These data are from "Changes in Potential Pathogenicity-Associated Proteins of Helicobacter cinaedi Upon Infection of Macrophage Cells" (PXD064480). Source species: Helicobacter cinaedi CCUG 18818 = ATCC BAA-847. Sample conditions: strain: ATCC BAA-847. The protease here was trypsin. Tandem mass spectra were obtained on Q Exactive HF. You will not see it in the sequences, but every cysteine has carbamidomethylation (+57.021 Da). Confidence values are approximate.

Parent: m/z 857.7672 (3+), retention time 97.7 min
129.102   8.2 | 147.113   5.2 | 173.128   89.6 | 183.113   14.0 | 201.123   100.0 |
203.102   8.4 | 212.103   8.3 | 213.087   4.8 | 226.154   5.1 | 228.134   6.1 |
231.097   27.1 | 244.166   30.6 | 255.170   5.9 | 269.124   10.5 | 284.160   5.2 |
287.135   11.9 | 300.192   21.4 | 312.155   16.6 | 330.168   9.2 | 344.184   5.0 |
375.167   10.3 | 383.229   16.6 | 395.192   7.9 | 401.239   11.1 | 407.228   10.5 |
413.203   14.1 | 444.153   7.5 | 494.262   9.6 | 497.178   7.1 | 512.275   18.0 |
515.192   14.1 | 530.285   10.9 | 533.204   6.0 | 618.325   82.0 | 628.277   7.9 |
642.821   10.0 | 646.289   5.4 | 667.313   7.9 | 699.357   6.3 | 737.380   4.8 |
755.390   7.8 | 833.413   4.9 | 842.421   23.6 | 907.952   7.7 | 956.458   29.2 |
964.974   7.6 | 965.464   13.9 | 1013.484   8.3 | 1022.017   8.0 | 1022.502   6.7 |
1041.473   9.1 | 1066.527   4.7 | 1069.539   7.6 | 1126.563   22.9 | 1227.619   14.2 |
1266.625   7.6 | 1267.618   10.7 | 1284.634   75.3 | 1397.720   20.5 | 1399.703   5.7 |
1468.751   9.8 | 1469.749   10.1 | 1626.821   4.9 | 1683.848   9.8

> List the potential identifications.
SLVTEINMGGTAIGTGINSHPNYPK
Estimated probability: 0.99

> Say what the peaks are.
y1-H2O 129.102
y1 147.113
a2 173.128
b2-H2O 183.113
b2 201.123
TE-CO internal 203.102
PN internal 212.103
TE-H2O internal 213.087
y2-H2O 226.154
IN internal 228.134
TE internal 231.097
y2 244.166
GGTA internal 287.135
b3 300.192
VTE-H2O internal 312.155
VTE internal 330.168
TEI internal 344.184
PNY internal 375.167
b4-H2O 383.229
b4 401.239
y3 407.228
y7-NH3^2 413.203
b5-H2O 512.275
b5 530.285
y5 618.325
y12^2 642.821
y13^2 699.357
y6 755.390
y17-H2O^2 833.413
y7 842.421
y18^2 907.952
y8 956.458
y19^2 964.974
y9 1069.539
y10 1126.563
y11 1227.619
y12-H2O 1266.625
y12-NH3 1267.618
y12 1284.634
y13 1397.720
y14 1468.751
y14 isotope 1469.749
y16 1626.821
y17 1683.848

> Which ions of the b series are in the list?
b2, b3, b4 and b5.

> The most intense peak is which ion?
m/z 201.123 corresponds to b2, i.e. the first 2 residues (SL), charge 1+.

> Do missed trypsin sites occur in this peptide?
Zero.